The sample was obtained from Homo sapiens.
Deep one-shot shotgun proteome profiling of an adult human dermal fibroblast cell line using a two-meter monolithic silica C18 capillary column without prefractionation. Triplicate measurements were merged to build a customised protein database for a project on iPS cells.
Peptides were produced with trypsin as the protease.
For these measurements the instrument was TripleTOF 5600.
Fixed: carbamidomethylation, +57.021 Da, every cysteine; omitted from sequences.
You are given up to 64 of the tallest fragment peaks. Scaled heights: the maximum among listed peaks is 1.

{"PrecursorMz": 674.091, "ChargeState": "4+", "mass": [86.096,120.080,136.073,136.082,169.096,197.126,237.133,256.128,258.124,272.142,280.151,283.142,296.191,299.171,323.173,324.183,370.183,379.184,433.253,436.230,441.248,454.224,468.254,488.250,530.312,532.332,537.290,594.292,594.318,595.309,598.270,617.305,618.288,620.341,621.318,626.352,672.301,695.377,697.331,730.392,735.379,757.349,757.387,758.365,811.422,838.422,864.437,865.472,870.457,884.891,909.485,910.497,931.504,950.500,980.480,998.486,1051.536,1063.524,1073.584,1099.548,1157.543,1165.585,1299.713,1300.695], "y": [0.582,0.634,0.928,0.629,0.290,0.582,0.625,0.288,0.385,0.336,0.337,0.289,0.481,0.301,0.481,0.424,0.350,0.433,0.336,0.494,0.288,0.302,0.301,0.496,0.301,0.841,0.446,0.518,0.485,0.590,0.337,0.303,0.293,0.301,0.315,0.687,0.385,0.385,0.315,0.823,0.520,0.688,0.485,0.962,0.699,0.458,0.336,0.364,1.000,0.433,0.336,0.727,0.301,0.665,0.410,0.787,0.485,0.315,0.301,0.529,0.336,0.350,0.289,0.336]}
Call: HVPVVYVDYPGPASLTQIYGTFNR
Match confidence: 99%
Chemical formula: C126H185N31O35
Intensity explained: 36%
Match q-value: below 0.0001
From protein: Cytoplasmic dynein 1 heavy chain 1 (DYNC1H1, Q14204)
Location: 2730-2753
Taxon: Homo sapiens
Assignments: 86.096 (imm(L/I)) | 120.080 (imm(F)) | 136.073 (imm(Y)) | 237.133 (b2) | 256.128 (internal-PAS) | 370.183 (y6-H2O(2+)) | 379.184 (y6(2+)) | 433.253 (b4) | 436.230 (y3) | 532.332 (b5) | 594.292 (y5) | 695.377 (b6) | 757.349 (y6) | 811.422 (y15(2+)) | 870.457 (y7) | 909.485 (b8) | 980.480 (y8-H2O) | 998.486 (y8) | 1099.548 (y9)